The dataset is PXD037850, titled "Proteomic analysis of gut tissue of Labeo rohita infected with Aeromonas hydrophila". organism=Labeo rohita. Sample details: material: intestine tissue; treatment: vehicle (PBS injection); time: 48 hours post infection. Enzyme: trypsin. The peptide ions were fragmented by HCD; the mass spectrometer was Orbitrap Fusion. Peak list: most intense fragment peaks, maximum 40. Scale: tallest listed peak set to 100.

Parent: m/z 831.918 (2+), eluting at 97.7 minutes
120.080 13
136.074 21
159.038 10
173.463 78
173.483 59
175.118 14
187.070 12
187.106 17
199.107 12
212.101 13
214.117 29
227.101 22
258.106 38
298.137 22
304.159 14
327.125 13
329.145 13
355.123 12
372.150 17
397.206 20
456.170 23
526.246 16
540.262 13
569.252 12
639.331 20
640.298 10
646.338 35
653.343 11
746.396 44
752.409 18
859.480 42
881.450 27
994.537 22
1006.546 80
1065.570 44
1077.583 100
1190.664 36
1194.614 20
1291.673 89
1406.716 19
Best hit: (+43.01)-DVNPEALEILESYK
Reliability: 0.75
Could also be: none in contention
Measured neutral mass: 1661.821 Da
Peak annotations:
136.074 → imm(Y)
159.038 → b1
258.106 → b2
298.137 → int(PEA)
355.123 → b3-NH3
372.150 → b3
397.206 → y3
526.246 → y4
540.262 → int(PEALE)
639.331 → y5
646.338 → y11++
653.343 → int(PEALEI)
752.409 → y6
881.450 → y7
994.537 → y8
1065.570 → y9
1194.614 → y10
1291.673 → y11